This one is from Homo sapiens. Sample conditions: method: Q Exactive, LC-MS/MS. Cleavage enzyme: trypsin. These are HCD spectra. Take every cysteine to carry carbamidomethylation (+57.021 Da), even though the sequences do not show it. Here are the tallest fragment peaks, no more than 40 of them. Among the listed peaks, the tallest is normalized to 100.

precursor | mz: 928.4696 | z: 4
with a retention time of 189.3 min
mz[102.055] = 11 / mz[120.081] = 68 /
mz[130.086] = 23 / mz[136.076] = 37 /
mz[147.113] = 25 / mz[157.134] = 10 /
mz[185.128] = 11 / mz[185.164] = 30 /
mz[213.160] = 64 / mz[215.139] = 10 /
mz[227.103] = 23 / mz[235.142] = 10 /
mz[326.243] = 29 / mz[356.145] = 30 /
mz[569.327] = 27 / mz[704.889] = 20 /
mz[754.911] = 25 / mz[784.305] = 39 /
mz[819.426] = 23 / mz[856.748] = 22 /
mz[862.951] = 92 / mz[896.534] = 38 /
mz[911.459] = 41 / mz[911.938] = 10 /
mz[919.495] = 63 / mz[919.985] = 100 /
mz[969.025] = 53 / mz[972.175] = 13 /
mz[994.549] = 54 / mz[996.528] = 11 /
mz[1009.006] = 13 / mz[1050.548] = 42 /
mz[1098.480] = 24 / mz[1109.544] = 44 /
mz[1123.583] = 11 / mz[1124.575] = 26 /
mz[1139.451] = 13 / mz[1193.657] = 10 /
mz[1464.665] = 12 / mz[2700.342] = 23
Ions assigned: y1 +K = 147.113; y8 = 994.549; y10 +AQ = 1193.657; y13^2 +TTL = 754.911; y14^2 +E = 819.426; y15^2 +S = 862.951; y16^2 +L = 919.495; y17^2 +V = 969.025; y18^2 +Y = 1050.548; b2 +VL = 213.160; b3 +L = 326.243; b10 = 1109.544; b13 +PEE = 1464.665; y1-NH3 = 130.086; b24-NH3 = 2700.342; a2 = 185.164; int(LA-CO) = 157.134; int(LA) = 185.128; int(TL) = 215.139; int(PE) = 227.103; int(PEE) = 356.145; immonium E = 102.055; immonium F = 120.081; immonium Y = 136.076
Possible identities:
1. VLLPAQDQEDPEEFYVLSETTLAQPQSLERHK, probability 0.90
PTMs: none
Precursor error: +0.5 ppm
Explained intensity: 66%
Cleavages seen: 13 of 31
Protein match: UBX domain-containing protein 6 (UBXN6, Q9BZV1)
Protein positions: 226-257
Residues the ladder does not order: V1-L2, P4-D10, P11-E13, T20-L22, A23-Q24, P25-H31